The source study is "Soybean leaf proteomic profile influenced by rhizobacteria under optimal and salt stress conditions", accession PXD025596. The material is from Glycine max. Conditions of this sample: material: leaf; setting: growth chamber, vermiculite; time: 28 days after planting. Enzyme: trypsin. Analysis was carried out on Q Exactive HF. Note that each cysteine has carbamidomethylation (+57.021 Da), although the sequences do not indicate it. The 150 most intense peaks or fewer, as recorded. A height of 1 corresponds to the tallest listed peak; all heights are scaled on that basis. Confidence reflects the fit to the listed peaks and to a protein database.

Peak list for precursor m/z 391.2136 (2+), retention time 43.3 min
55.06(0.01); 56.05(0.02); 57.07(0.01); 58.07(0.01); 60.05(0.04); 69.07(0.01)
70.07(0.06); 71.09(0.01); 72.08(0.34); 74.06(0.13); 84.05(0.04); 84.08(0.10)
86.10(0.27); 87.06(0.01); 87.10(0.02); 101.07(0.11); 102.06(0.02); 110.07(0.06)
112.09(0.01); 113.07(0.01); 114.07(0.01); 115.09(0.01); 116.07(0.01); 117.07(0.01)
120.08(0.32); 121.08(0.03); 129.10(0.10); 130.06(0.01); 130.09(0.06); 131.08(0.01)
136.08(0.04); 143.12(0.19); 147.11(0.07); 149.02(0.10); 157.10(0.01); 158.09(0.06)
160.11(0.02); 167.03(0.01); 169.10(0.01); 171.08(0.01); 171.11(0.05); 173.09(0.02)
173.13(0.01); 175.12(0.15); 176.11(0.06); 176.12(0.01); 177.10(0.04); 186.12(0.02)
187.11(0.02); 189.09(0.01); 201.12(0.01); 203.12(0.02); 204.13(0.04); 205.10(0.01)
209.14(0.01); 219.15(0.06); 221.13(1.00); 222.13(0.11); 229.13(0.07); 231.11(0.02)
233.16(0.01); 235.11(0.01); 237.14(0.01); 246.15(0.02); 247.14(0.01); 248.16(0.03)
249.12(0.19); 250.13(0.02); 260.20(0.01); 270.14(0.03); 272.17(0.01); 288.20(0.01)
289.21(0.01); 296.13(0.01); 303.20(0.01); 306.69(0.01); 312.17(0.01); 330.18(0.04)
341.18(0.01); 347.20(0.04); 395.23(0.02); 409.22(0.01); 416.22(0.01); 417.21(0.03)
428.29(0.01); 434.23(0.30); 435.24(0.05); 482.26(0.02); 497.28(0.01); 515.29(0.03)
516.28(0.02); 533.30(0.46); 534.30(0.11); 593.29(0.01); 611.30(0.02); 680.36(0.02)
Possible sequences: {"TFVSTAR": 0.99}
Modified residues: none
Molecular formula: C34H56N10O11
Residues whose order the peaks leave open: T1-F2
Fragment ions: 60.05 S immonium, 72.08 V immonium, 74.06 a1, 112.09 R-NH3 immonium, 120.08 F immonium, 121.08 F immonium isotope, 158.09 y1-NH3, 169.10 internal VS-H2O, 171.08 internal ST-H2O, 173.09 internal TA, 175.12 y1, 176.12 y1 isotope, 187.11 internal VS, 189.09 internal ST, 219.15 internal FV-CO, 221.13 a2, 222.13 a2 isotope, 229.13 y2-NH3, 231.11 b2-H2O, 246.15 y2, 247.14 internal FV, 249.12 b2, 250.13 b2 isotope, 330.18 b3-H2O, 347.20 y3, 416.22 y4-H2O, 417.21 b4-H2O, 434.23 y4, 435.24 y4 isotope, 515.29 y5-H2O, 516.28 y5-NH3, 533.30 y5, 534.30 y5 isotope